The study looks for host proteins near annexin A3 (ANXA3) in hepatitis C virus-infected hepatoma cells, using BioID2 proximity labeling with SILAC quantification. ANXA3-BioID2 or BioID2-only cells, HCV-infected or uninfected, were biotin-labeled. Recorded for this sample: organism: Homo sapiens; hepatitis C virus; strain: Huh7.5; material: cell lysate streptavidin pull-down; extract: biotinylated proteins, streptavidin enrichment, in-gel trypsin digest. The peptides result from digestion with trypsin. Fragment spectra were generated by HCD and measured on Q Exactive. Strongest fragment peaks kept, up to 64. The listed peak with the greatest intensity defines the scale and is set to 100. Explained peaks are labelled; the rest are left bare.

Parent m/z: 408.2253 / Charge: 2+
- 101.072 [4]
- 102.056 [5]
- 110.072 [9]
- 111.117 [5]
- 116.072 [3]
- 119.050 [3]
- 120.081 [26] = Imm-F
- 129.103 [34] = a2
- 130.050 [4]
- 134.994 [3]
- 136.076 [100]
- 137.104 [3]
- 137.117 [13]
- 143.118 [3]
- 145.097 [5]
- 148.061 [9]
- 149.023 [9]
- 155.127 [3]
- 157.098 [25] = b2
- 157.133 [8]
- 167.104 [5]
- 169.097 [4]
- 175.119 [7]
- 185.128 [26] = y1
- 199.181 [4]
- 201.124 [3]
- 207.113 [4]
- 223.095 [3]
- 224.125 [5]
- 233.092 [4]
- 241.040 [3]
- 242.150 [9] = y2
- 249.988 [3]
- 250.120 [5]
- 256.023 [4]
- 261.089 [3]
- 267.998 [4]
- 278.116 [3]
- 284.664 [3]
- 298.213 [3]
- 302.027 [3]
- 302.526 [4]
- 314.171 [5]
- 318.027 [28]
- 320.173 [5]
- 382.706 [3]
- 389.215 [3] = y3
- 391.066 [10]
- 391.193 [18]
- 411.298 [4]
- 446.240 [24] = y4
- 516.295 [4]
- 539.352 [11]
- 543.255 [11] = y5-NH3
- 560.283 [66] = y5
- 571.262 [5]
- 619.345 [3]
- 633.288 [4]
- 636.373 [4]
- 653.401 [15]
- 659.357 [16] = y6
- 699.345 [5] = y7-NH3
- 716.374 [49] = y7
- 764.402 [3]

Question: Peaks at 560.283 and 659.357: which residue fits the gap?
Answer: For a gap of 99.074, the match is valine (V), with residue mass 99.068.

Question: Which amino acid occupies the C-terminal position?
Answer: Residue: arginine (R).

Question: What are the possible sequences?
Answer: VGVNGFGR[Label:13C(6)15N(4)], 0.99

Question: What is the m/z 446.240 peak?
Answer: m/z 446.240 is y4: the last 4 residues (GFGR), charge 1+.

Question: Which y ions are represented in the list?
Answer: y1, y2, y3, y4, y5, y6 and y7.

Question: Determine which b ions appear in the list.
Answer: b2.